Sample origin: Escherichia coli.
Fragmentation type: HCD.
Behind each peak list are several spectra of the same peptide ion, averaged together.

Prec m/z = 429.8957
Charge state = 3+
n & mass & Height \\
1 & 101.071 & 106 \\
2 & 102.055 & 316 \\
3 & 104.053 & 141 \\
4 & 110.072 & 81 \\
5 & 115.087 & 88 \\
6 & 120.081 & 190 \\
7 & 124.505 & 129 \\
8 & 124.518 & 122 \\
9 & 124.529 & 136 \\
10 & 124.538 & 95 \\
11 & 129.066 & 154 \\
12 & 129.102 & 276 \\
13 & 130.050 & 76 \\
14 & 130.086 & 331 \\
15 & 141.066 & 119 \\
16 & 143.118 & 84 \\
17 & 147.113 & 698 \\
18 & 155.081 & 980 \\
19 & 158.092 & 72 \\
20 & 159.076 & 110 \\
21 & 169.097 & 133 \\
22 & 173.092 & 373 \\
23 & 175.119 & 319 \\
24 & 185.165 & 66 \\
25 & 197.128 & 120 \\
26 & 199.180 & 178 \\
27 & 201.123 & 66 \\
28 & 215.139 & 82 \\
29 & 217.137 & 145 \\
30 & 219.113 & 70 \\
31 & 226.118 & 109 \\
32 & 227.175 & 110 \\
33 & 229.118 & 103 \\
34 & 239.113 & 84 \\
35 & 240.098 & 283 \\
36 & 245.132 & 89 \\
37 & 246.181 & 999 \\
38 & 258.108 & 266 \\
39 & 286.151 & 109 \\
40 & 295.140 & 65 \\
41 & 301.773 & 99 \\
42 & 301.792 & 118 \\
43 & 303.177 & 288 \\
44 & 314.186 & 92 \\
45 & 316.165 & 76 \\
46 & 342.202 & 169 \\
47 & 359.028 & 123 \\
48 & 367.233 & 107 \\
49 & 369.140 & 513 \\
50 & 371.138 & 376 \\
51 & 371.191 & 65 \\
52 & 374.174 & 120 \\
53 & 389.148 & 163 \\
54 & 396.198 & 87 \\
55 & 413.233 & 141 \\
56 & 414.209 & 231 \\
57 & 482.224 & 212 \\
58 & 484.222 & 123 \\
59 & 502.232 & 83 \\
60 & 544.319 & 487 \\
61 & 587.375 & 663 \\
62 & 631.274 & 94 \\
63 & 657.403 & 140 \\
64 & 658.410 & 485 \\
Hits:
1. EQMLELLQQR, probability 99%
Modifications: none; Molecular formula: C54H94N16O18S; Monoisotopic mass: 1286.6653 Da; Cleavages seen: 7 of 9; Source protein: Quinone-dependent D-lactate dehydrogenase (dld, P06149); Residues: 512-521; Residues whose order the peaks leave open: E1-Q2, L7-Q8
Peak labels: y4 (544.319) | b3-18 (371.138) | y1 (175.119) | a1 (102.055) | y2 (303.177) | b2-18 (240.098) | b2 (258.108) | y3-17 (414.209) | b3 (389.148) | Imm-M (104.053) | y5 (657.403) | b4-18 (484.222) | int MLE (374.174) | y2-17 (286.151) | Imm-Q (101.071) | b5 (631.274) | b4 (502.232) | y1-17 (158.092)